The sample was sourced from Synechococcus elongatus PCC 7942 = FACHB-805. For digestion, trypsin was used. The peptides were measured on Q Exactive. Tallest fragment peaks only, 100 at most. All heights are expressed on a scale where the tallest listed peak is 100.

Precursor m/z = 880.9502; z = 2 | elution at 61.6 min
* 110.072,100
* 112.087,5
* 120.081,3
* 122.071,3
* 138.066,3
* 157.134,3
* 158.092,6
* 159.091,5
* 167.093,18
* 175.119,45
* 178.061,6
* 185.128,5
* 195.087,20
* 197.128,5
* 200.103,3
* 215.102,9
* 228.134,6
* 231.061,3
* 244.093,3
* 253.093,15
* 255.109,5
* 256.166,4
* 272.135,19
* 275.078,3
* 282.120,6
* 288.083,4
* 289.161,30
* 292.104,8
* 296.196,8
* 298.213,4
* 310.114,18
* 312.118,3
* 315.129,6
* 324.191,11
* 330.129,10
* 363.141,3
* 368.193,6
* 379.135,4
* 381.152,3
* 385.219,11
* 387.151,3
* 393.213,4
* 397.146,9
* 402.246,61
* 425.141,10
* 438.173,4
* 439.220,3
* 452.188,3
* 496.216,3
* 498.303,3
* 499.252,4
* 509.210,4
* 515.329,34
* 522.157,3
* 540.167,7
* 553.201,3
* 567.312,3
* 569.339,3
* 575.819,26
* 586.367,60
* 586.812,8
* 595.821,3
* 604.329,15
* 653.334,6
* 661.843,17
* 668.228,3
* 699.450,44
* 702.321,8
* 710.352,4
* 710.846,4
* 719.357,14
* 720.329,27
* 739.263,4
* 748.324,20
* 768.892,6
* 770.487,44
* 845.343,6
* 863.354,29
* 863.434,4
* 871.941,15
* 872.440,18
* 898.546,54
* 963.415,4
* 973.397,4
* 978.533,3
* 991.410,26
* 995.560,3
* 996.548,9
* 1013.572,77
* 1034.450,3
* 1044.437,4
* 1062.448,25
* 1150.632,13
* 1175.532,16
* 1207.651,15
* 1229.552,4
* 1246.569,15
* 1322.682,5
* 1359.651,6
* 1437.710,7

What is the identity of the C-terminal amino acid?
Arginine (R)

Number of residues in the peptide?
Peptide length = 16 residues.

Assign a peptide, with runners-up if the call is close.
* [Gln->pyro-Glu]-QLVDDGHDQALAILNR, probability 99%

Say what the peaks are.
175.119 -> y(1), 289.161 -> y(2), 402.246 -> y(3), 515.329 -> y(4), 586.367 -> y(5), 699.450 -> y(6), 770.487 -> y(7), 898.546 -> y(8), 1013.572 -> y(9), 1150.632 -> y(10), 575.819 -> y(10) 2+, 1207.651 -> y(11), 604.329 -> y(11) 2+, 1322.682 -> y(12), 661.843 -> y(12) 2+, 1437.710 -> y(13), 719.357 -> y(13) 2+, 768.892 -> y(14) 2+, 324.191 -> b(3), 439.220 -> b(4), 748.324 -> b(7), 863.354 -> b(8), 991.410 -> b(9), 1062.448 -> b(10), 1175.532 -> b(11), 1246.569 -> b(12), 1359.651 -> b(13), 158.092 -> y(1)-NH3, 272.135 -> y(2)-NH3, 385.219 -> y(3)-NH3, 498.303 -> y(4)-NH3, 569.339 -> y(5)-NH3, 995.560 -> y(9)-H2O, 996.548 -> y(9)-NH3, 567.312 -> y(10)-NH3 2+, 595.821 -> y(11)-NH3 2+, 653.334 -> y(12)-NH3 2+, 710.352 -> y(13)-H2O 2+, 710.846 -> y(13)-NH3 2+, 845.343 -> b(8)-H2O, 973.397 -> b(9)-H2O, 1044.437 -> b(10)-H2O, 1229.552 -> b(12)-NH3, 197.128 -> a(2), 296.196 -> a(3), 720.329 -> a(7), 963.415 -> a(9), 1034.450 -> a(10), 871.941 -> p-H2O 2+, 872.440 -> p-NH3 2+, 157.134 -> internal AL-CO, 167.093 -> internal GH-CO, 185.128 -> internal AL, 195.087 -> internal GH, 200.103 -> internal QA, 215.102 -> internal VD, 228.134 -> internal LN, 231.061 -> internal DD, 244.093 -> internal DQ, 253.093 -> internal HD, 256.166 -> internal ALA, 288.083 -> internal DDG, 298.213 -> internal LAI, 310.114 -> internal DGH, 315.129 -> internal DQA, 330.129 -> internal VDD, 381.152 -> internal HDQ, 387.151 -> internal VDDG, 425.141 -> internal DDGH, 438.173 -> internal GHDQ, 452.188 -> internal HDQA, 110.072 -> imm. H, 112.087 -> imm. R-NH3

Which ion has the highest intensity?
For m/z 110.072, the assignment is imm. H: the immonium ion of histidine.

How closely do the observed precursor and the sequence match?
Theoretical m/z 880.9499; mass error +0.3 ppm.

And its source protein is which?
ATP-dependent zinc metalloprotease FtsH (ftsH, Q31NM5), residues 570 to 585; number of other genes with the same peptide: 1.

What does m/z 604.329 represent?
Assignment for m/z 604.329: y(11) 2+, i.e. the last 11 residues (GHDQALAILNR), charge 2+.